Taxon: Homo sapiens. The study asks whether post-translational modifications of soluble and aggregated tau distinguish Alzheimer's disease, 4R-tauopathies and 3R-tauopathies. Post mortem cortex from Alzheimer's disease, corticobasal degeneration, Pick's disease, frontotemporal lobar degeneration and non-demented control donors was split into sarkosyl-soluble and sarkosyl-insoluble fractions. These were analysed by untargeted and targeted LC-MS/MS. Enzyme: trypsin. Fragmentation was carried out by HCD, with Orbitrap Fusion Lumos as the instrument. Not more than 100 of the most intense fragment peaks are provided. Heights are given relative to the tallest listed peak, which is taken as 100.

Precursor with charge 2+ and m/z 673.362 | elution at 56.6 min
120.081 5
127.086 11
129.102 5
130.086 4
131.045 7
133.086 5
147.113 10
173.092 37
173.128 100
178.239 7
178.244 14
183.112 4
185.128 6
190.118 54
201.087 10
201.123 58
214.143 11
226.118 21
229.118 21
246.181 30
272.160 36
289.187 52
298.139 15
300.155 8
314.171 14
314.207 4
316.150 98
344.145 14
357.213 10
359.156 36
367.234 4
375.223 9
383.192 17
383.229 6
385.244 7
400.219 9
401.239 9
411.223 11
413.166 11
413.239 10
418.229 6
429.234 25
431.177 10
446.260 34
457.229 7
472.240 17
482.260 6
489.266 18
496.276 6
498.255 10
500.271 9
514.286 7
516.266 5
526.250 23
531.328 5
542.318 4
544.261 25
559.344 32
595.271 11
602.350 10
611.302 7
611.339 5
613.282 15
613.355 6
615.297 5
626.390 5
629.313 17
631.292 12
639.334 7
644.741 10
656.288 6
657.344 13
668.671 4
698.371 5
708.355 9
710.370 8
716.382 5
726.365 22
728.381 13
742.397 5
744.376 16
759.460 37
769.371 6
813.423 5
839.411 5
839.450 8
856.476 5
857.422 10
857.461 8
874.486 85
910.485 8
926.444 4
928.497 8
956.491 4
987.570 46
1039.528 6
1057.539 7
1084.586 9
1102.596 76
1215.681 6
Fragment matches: 173.092 y1-NH3; 173.128 a2; 183.112 b2-H2O; 185.128 IA internal; 190.118 y1; 201.087 AE internal; 201.123 b2; 229.118 LD internal; 272.160 y2-NH3; 289.187 y2; 298.139 b3-H2O; 300.155 AEV internal; 314.171 IAE internal; 314.207 SII internal; 316.150 b3; 344.145 DLD internal; 385.244 SIIA internal; 400.219 y3-H2O; 401.239 a4; 411.223 b4-H2O; 413.239 IAEV internal; 418.229 y3; 429.234 b4; 431.177 DLDS internal; 457.229 LDLD internal; 472.240 y4-NH3; 489.266 y4; 516.266 a5; 526.250 b5-H2O; 544.261 b5; 602.350 y5; 613.282 b6-H2O; 631.292 b6; 716.382 a7; 726.365 b7-H2O; 744.376 b7; 839.450 b8-H2O; 857.461 b8; 910.485 b9-H2O; 928.497 b9; 1039.528 b10-H2O; 1057.539 b10
Plausible peptides:
* SLDLDSIIAEVK[Carbamyl] | 70%
* [Carbamyl]-SLDLDSIIAEVK | 20%
The doubt is over which residue is modified.
Source protein: Keratin, type II cytoskeletal 1 (KRT1, P04264); Location: 344-355; Observed mass: 1344.709 Da